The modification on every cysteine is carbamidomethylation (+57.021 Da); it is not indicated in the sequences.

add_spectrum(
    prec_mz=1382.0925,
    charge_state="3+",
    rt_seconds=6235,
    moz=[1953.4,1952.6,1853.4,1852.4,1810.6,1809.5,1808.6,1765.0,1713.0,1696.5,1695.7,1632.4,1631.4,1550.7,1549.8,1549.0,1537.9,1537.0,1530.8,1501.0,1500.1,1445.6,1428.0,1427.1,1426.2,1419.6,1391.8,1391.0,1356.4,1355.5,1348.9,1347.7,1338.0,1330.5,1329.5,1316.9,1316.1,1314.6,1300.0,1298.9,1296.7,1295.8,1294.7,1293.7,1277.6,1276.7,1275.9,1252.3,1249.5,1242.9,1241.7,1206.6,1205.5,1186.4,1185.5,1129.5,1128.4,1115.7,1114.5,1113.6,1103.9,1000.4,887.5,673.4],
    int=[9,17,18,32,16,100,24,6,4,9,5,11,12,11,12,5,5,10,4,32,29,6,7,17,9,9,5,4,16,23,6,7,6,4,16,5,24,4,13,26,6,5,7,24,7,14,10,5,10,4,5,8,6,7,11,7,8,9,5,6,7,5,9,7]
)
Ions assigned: 673.4 [y6] | 887.5 [y8] | 1113.6 [y10] | 1276.7 [y11] | 1537.0 [y13] | 1103.9 [y19 2+] | 1185.5 [y20 2+] | 1241.7 [y21 2+] | 1298.9 [y22 2+] | 1355.5 [y23 2+] | 1391.0 [y24 2+] | 1500.1 [y26 2+] | 1549.8 [y27 2+] | 1631.4 [y28 2+] | 1695.7 [y29 2+] | 1808.6 [y31 2+] | 1852.4 [y32 2+] | 1293.7 [b11] | 1549.0 [b14] | 1347.7 [b12-NH3] | 1530.8 [b14-H2O] | 1426.2 [y25 2+ or b25-H2O 2+] | 1114.5 [y10 isotope] | 1277.6 [y11 isotope] | 1294.7 [b11 isotope] | 1537.9 [y13 isotope]
Peptide: QLSLSPEEYVFAALNLYTDIINIFLYILTIIGRAKE
ID confidence: confident, 99%
Runners-up: none found
Mods: none | Calculated mass: 4143.2548 Da | Bonds covered: 18 of 35 | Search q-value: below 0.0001 | Protein: Protein lifeguard 1 (Grina, Q9ESF4) | Residues: 310-345 | Measured neutral mass: 4143.256 Da | Order not fixed by the main ion series: Q1-L4, P6-E7, T18-I23, F24-L25, T29-I30, I31-E36

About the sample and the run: Sample: Mus musculus. Experimental condition: material: pulmonary artery smooth muscle cells; genotype: BMPR2 mutant, PERK conditional knockout; treatment: hypoxia. The peptides result from digestion with trypsin. Note that the instrument was Orbitrap Fusion ETD. Low-resolution MS/MS; allow 0.5 m/z on fragment masses.